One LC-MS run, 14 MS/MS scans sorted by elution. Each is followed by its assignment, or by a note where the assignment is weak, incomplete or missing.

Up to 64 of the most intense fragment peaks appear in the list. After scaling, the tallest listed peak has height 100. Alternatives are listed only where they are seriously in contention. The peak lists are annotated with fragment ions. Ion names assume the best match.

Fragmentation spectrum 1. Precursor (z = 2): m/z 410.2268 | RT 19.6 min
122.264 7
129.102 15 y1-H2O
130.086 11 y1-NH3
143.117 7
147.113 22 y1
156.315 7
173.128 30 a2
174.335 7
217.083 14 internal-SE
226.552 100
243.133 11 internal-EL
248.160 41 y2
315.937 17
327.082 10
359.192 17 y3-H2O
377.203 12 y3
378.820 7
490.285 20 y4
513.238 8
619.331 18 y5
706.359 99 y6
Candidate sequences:
  LSELETK (prob. 0.95)
Bond coverage: 6 of 6

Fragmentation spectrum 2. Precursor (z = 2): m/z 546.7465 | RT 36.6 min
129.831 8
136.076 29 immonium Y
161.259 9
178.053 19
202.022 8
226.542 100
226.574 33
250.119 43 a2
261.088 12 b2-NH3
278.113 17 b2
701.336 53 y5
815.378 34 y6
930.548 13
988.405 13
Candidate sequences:
  NYNPENWR (prob. 0.75)

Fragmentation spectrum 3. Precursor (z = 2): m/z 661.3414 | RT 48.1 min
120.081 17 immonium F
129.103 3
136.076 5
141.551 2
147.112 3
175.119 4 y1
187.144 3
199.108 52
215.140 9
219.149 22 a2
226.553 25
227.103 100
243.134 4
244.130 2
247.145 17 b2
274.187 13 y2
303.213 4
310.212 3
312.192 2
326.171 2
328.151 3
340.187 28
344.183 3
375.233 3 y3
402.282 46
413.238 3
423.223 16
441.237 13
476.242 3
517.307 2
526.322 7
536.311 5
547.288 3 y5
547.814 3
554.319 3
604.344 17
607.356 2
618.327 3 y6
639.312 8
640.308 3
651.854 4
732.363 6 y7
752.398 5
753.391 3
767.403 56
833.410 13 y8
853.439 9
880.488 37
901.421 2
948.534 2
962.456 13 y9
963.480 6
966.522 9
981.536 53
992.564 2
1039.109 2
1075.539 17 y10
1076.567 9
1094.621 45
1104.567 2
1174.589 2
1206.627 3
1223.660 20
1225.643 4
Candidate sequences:
  FVIETNAGN[Deamidated]TVR (prob. 0.90)
Bond coverage: 9 of 11; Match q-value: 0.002

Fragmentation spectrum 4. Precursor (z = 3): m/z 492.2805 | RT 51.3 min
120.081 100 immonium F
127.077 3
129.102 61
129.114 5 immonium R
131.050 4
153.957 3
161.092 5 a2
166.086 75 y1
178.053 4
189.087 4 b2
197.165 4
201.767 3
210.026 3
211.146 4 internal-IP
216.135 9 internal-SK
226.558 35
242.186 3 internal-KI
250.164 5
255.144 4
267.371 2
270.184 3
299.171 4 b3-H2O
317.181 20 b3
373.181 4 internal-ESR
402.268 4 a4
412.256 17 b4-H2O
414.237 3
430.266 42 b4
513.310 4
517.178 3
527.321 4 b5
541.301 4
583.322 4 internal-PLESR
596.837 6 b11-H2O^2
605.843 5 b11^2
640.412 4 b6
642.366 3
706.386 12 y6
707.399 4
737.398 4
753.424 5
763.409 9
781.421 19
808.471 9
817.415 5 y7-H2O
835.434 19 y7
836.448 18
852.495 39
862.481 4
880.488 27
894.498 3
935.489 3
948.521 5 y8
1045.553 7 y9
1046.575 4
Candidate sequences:
  TSKIPLESRPTVF (prob. 0.99)
Bond coverage: 8 of 12; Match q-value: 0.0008; Peptide ends: one end was not made by the enzyme

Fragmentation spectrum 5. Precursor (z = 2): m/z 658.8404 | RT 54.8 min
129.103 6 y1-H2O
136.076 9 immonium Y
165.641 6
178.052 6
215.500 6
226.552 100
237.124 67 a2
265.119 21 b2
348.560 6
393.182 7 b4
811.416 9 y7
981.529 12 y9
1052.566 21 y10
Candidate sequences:
  TYAGIYDATLTK (prob. 0.90)
Bond coverage: 4 of 11; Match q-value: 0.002; Peptide ends: one end was not made by the enzyme

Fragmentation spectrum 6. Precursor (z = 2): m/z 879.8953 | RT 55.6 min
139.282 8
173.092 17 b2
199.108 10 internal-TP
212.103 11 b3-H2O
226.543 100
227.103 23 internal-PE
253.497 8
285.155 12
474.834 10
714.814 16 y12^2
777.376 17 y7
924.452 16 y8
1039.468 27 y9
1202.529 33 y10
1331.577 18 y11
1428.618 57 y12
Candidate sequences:
  ATGTPEYDFTDETGVR (prob. 0.90)
Bond coverage: 7 of 15; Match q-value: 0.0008; Peptide ends: one end was not made by the enzyme

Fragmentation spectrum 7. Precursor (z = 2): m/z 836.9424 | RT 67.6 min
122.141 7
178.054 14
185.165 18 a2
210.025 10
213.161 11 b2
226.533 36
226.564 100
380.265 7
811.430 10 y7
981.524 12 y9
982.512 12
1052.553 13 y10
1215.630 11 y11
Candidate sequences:
  IVGSTYAGIYDATLTK (prob. 0.90)
Bond coverage: 5 of 15; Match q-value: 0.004; Peptide ends: one end was not made by the enzyme

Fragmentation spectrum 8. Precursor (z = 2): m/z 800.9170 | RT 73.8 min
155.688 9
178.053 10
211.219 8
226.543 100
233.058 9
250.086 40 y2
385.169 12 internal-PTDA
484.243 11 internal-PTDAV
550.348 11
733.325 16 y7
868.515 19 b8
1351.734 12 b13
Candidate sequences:
  EKGVELVIPTDAVC[Carbamidomethyl]A (prob. 0.60)

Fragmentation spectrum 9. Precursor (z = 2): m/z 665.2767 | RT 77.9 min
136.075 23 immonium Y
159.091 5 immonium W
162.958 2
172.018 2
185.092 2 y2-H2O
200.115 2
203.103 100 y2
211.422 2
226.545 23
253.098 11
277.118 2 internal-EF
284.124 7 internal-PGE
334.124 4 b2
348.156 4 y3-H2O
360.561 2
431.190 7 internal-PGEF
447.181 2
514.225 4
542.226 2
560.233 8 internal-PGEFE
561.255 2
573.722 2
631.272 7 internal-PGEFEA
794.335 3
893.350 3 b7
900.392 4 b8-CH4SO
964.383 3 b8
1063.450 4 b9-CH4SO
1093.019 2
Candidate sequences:
  WM[Oxidation]PGEFEAYPS (prob. 0.80)

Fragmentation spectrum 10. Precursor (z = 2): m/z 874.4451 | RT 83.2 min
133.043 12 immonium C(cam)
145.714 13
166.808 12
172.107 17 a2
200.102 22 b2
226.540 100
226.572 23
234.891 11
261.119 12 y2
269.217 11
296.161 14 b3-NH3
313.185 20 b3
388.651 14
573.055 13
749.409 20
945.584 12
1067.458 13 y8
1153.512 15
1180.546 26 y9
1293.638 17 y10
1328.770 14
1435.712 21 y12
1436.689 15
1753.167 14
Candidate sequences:
  QALAALIDRDFIC[Carbamidomethyl]NQ (prob. 0.45)
  QAIAALIDRDFIC[Carbamidomethyl]NQ (prob. 0.45)
These differ only by I and L, which have the same mass.

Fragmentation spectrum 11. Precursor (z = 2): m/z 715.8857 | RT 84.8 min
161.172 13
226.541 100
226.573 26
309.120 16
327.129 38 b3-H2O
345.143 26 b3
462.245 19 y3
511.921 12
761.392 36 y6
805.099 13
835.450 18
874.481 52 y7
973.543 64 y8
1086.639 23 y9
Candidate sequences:
  ESQIVLAIDWTR (prob. 0.90)
Bond coverage: 5 of 11; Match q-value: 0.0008; Peptide ends: one end was not made by the enzyme

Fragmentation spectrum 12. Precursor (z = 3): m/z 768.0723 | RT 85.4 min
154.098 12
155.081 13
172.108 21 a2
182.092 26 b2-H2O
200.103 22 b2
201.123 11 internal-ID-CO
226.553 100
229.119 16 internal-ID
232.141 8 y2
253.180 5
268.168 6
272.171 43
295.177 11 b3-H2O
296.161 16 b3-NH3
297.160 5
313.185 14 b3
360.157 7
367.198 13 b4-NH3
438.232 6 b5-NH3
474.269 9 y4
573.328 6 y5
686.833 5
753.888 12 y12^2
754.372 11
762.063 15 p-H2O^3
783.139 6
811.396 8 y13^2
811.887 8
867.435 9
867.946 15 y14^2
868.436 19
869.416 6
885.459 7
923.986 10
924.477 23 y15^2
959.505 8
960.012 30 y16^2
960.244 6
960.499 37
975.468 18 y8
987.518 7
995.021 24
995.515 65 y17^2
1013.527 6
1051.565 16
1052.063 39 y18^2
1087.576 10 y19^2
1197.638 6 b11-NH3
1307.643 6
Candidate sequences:
  QALAALIDRDFIC[Carbamidomethyl]NQVLQ[Deamidated]GR (prob. 0.50)
  QAIAALIDRDFIC[Carbamidomethyl]NQVLQ[Deamidated]GR (prob. 0.50)
These differ only by I and L, which have the same mass.

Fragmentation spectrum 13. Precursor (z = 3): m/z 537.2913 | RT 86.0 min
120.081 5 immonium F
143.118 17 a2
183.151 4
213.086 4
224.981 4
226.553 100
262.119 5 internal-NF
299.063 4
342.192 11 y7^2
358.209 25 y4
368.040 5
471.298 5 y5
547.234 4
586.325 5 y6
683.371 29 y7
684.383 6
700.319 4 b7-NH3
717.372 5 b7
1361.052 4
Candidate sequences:
  GINFDVAPIPDLPGGK (prob. 0.90)
Bond coverage: 5 of 15; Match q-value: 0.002; Peptide ends: one end was not made by the enzyme

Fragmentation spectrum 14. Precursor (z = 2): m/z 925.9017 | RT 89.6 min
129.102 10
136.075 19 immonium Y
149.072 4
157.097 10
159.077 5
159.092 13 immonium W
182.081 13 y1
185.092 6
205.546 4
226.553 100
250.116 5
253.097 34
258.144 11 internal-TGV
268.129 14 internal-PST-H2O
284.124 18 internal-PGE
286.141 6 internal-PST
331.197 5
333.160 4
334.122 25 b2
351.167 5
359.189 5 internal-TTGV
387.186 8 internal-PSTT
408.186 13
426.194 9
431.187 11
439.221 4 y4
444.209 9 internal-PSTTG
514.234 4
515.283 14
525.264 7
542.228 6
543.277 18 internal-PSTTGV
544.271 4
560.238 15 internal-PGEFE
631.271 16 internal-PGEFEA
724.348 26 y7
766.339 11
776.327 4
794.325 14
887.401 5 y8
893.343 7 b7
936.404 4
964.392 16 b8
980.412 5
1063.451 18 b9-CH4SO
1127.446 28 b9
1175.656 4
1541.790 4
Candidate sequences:
  WM[Oxidation]PGEFEAYPSTTGVY (prob. 0.85)
Bond coverage: 6 of 15; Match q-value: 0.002; Peptide ends: one end was not made by the enzyme

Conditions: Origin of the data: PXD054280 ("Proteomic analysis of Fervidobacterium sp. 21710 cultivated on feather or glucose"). Recorded for this sample: organism: Fervidobacterium sp; strain: DSM 21710; genome: CP126500. Enzymatic digestion was performed using trypsin. Instrument of acquisition: Orbitrap Exploris 480.